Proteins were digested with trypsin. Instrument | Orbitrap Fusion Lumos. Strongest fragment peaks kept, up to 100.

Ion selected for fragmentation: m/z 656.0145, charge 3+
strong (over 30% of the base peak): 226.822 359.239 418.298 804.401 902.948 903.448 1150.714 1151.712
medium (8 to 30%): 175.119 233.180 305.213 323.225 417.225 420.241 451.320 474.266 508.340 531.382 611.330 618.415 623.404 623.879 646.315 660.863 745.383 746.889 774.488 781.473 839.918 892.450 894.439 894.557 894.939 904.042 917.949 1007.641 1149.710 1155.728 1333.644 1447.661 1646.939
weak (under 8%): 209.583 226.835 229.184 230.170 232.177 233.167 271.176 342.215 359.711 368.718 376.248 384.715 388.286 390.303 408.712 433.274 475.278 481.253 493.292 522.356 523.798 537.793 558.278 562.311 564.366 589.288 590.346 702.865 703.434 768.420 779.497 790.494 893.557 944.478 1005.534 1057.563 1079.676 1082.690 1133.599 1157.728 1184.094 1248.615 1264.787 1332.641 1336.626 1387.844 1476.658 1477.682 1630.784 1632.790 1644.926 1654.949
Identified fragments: 175.12 (y(1) +R); 359.24 (y(3) +AI); 474.27 (y(4) +D); 589.29 (y(5) +D); 646.32 (y(6) +G); 745.38 (y(7) +V); 892.45 (y(8) +F); 1005.53 (y(9) +L); 1133.60 (y(10) +Q); 1248.62 (y(11) +D); 702.87 (y(12) 2+ +R); 433.27 (b(1) +[TMTpro]-Q); 562.31 (b(2) +E); 359.71 (b(3) 2+ +R); 417.23 (b(4) 2+ +D); 481.25 (b(5) 2+ +Q); 537.79 (b(6) 2+ +L); 611.33 (b(7) 2+ +F); 660.86 (b(8) 2+ +V); 746.89 (b(10) 2+ +GD); 804.40 (b(11) 2+ +D); 839.92 (b(12) 2+ +A); 271.18 (y(2)-NH3); 342.22 (y(3)-NH3); 408.71 (b(4)-NH3 2+); 944.48 (b(5)-NH3); 1057.56 (b(6)-NH3); 305.21 (whole tag)
Best candidate: [TMTpro]-QERDQLFVGDDAIR (confidence 0.99)
PTMs: a TMTpro tag on the N-terminus; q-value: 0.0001; Measured neutral mass: 1965.022 Da; Order taken from the database: none
Likely interfering peptide: [TMTpro]-IISATAK[TMTpro] (2+, m/z 656.43): 451.32 (y(1)); 522.36 (y(2)); 531.38 (b(2)); 618.42 (b(3)); 623.40 (y(3)); 781.47 (y(5)); 790.49 (b(5)); 894.56 (y(6))